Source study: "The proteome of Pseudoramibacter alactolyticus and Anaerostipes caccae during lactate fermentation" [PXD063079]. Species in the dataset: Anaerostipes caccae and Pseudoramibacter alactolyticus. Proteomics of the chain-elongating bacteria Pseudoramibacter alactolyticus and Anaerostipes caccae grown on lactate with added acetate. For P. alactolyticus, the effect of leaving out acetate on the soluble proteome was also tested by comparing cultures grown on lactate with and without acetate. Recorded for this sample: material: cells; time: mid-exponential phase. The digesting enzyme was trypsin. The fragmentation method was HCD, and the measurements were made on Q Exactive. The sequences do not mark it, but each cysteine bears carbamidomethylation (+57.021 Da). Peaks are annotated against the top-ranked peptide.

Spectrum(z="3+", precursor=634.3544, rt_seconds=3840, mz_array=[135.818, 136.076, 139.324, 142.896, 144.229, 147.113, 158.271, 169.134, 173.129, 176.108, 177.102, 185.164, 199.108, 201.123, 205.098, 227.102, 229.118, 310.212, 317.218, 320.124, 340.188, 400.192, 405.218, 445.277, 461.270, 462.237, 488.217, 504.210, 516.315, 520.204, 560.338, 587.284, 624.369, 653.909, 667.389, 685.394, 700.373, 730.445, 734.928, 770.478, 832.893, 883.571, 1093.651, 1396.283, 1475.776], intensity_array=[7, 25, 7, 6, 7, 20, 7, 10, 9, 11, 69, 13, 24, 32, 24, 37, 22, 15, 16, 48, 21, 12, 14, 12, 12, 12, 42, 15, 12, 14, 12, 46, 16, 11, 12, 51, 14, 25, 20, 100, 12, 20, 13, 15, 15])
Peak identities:
147.113: y1
461.270: y4
560.338: y5
770.478: y7
883.571: y8
685.394: y12²⁺
734.928: y13²⁺
205.098: b2
320.124: b3
177.102: a2
310.212: internal IVP
340.188: internal PEI
624.369: internal PLVGEK
Shortlist: {"GFDIVPEIM[Oxidation]IPLVGEKK": "99%"}
Calculated monoisotopic mass: 1900.0380 Da
Error: +1.8 ppm
Explained intensity: 45%
Bonds covered: 9 of 16
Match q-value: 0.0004
Taxon: Anaerostipes caccae